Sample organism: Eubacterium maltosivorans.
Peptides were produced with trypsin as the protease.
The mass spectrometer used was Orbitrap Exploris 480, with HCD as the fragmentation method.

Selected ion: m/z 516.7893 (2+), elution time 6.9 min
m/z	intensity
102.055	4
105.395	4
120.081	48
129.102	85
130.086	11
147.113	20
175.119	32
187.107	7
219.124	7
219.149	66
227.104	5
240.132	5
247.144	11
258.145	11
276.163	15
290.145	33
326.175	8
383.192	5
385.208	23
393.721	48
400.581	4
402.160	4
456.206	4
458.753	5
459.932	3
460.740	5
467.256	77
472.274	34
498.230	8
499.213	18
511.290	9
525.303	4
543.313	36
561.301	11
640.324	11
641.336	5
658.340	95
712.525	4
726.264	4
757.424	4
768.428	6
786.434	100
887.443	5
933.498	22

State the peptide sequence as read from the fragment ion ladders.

Precursor at m/z 516.7893 and 2+, hence neutral mass 1031.564 Da.

Reading from the C-terminal end, the y series starts at water plus a proton (19.018):
y1 147.113: +128.095 = K
y 472.274: +325.161 = an unassigned stretch
y 543.313: +71.039 = A
y 658.340: +115.027 = D
y 786.434: +128.094 = K
y 933.498: +147.064 = F
Delta mass, final y ion to intact peptide (MH+): 99.07 = V

b series, read from the N-terminus, beginning at a proton (1.007):
b2 247.144: +246.137 = possibly F + V (order not shown)
b 561.301: +314.157 = possibly K + W, or Q + W (order not shown)
b 757.424: +196.123 = possibly P + V (order not shown)
End of the b ladder to MH+ - H2O: 257.14 = possibly E + K, or R + T (order not shown)

b 757.424 plus y 147.113 differs from the neutral mass plus two protons by 129.04 = E

Combined: VFKDA(196.123 Da)EK. These steps give only the mass of each gap.

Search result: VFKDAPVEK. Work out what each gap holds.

196.123 Da is PV, whose residues add up to 196.121.
Calculated mass 1031.565 Da; observed 1031.564 Da.

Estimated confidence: 99%
Peak assignments: 147.113 [y1+] | 472.274 [y4+] | 543.313 [y5+] | 658.340 [y6+] | 786.434 [y7+] | 393.721 [y7++] | 933.498 [y8+] | 467.256 [y8++] | 247.144 [b2+] | 561.301 [b5+] | 757.424 [b7+] | 129.102 [y1-H2O+] | 130.086 [y1-NH3+] | 258.145 [y2-H2O+] | 525.303 [y5-H2O+] | 640.324 [y6-H2O+] | 768.428 [y7-H2O+] | 385.208 [y7-NH3++] | 641.336 [b6-NH3+] | 219.149 [a2+] | 383.192 [internal DAPV] | 102.055 [immonium E] | 120.081 [immonium F]